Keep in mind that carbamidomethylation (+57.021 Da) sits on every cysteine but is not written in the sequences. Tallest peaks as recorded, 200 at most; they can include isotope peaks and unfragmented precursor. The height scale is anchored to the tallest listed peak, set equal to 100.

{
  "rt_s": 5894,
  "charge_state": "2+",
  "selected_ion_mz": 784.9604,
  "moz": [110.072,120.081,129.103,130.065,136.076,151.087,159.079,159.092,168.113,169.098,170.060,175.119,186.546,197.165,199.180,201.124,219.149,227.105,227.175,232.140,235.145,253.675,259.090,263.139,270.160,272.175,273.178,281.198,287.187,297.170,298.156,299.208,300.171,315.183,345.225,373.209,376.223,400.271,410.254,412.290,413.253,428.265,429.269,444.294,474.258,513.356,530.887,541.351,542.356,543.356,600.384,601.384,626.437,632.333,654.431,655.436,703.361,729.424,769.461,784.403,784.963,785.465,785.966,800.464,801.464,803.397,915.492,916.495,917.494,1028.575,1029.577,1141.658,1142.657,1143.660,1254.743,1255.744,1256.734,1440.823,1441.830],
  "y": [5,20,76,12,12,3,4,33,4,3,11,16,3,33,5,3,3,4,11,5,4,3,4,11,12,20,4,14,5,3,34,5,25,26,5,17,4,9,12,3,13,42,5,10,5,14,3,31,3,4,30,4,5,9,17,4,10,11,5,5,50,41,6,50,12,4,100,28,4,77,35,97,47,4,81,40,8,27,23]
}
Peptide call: KWILIDAEGVVLGR
Confidence: firm
Modifications: none
Mass error: -1.5 ppm
Explained intensity: 78%
From protein: Large ribosomal subunit protein uL13 (rplM, A1B6A9)
Observed mass: 1567.906 Da
Residues the ladder does not order: none
Peak identities: 915.49 (y9), 1141.66 (y11), 1254.74 (y12), 1028.58 (y10), 800.46 (y8), 784.96 (precursor++), 1142.66 (y11 13C), 428.27 (b3), 785.47 (precursor++ 13C), 1255.74 (y12 13C), 1029.58 (y10 13C), 298.16 (b2-NH3), 159.09 (immonium W), 541.35 (b4), 600.38 (y6), 916.50 (y9 13C), 1440.82 (y13), 315.18 (b2), 300.17 (int. WI), 1441.83 (y13 13C), 272.18 (int. WI-CO), 654.43 (b5), 175.12 (y1), 513.36 (a4), 413.25 (int. WIL), 801.46 (y8 13C), 410.25 (b3-H2O), 729.42 (y7), 227.18 (int. IL), 444.29 (y4), 400.27 (a3), 785.97 (precursor++ 13C2), 232.14 (y2), 287.19 (a2), 199.18 (int. IL-CO), 429.27 (b3 13C), 769.46 (b6), 626.44 (a5), 345.23 (y3), 655.44 (b5 13C), 1143.66 (y11 13C2), 917.49 (y9 13C2), 601.38 (y6 13C), 543.36 (y5), 273.18 (int. WI-CO 13C), 297.17 (b2-H2O), 542.36 (b4 13C)

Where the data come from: Sample: Paracoccus denitrificans PD1222. Experimental condition: strain: PD1222; material: cells; time: mid-exponential phase; extract: SDS lysate, tryptic peptides (SP3). Proteolysis was carried out with trypsin. Instrument for these spectra: Q Exactive.